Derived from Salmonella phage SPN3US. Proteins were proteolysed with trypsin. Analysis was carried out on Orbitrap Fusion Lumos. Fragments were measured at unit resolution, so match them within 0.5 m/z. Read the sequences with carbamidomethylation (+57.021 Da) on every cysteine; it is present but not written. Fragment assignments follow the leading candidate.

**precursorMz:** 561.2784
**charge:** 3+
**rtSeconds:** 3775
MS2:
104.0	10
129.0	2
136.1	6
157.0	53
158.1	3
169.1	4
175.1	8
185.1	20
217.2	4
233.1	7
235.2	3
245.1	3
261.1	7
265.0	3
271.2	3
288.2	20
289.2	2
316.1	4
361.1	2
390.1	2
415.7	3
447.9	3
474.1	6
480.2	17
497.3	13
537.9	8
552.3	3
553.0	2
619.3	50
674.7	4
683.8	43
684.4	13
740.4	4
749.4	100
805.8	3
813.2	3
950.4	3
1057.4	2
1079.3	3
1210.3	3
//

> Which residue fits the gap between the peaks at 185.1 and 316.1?
With a residue mass of 131.0, methionine (M) matches the gap of 131.0.

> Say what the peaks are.
104.0 is imm(M), 136.1 is imm(Y), 157.0 is a2 or y1-H2O, 175.1 is y1, 185.1 is b2, 271.2 is y2-NH3, 288.2 is y2, 316.1 is b3, 415.7 is y7++, 474.1 is y4, 480.2 is y8++, 619.3 is y10++, 683.8 is y11++, 740.4 is y12-H2O++, 749.4 is y12++, 805.8 is y13++

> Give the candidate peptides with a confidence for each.
ALMEYDESLRGELR
Estimated probability: 0.99

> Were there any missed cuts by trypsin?
It contains 1, located after R10.

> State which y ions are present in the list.
y1, y2, y4, y7, y8, y10, y11, y12 and y13.

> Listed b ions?
b2 and b3.

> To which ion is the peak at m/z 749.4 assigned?
For m/z 749.4, the assignment is y12++: the last 12 residues (MEYDESLRGELR), charge 2+.